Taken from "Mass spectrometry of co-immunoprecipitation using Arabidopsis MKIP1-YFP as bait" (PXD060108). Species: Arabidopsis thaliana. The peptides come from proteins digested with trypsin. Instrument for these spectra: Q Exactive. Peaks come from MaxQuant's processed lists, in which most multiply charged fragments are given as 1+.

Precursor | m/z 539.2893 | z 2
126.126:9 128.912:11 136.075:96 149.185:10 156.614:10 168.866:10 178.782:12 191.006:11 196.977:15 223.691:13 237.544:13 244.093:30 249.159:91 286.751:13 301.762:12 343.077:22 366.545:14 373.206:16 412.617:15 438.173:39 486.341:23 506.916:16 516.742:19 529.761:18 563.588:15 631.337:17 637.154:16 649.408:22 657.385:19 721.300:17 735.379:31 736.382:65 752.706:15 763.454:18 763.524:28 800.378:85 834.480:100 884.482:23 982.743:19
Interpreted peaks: y4 (486.341), y5 +Y (649.408), y6 +N (763.454), y7 +A (834.480), b2 +DQ (244.093), immonium Y (136.075)
Peptide: DQANYIVVR
P(correct): 98%
Molecular formula: C47H76N14O15
Calculated mass: 1076.5615 Da
Precursor error: +2.4 ppm
Share of listed intensity explained: 28%
Precursor neutral mass: 1076.564 Da